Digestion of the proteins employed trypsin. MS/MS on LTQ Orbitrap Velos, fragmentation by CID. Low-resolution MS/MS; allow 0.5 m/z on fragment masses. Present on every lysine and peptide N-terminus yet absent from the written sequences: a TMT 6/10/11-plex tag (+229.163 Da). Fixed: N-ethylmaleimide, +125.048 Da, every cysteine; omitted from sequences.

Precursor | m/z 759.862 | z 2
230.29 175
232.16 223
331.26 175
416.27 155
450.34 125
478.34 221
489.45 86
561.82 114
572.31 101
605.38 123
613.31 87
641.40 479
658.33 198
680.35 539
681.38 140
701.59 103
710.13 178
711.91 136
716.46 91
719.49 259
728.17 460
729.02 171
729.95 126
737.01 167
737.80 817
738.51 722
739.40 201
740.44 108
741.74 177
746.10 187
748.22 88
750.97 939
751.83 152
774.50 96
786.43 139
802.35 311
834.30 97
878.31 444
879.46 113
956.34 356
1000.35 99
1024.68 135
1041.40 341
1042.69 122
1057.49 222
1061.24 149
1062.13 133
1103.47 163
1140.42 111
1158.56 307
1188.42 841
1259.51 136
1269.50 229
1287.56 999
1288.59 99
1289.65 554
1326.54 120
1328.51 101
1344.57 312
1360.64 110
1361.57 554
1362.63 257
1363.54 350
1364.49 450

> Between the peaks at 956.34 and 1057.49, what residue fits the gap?
Observed difference: 101.15. Matching residue: threonine (T). Residue mass: 101.05.

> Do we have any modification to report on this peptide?
Nope.

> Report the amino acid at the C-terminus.
Arginine [R].

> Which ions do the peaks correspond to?
y2 = 232.16; b1 = 331.26; a2 = 450.34; b2 = 478.34; a3 = 613.31; b3 = 641.40; precursor-H2O++ = 750.97; y7 = 878.31; y7 13C = 879.46; b5 = 956.34; y8 = 1041.40; b6 = 1057.49; b7-H2O = 1140.42; b7 = 1158.56; y9 = 1188.42; b8-H2O = 1269.50; b8 = 1287.56; b8 13C = 1288.59; b9-H2O = 1326.54; b9 = 1344.57

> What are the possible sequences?
TFYSCTTEGR, probability 0.99

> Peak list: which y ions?
y2, y7, y8 and y9.

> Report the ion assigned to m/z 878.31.
m/z 878.31 = y7; the last 7 residues (SCTTEGR), charge 1+.

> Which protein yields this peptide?
Fibronectin (Fn1, P11276), residues 370 to 379.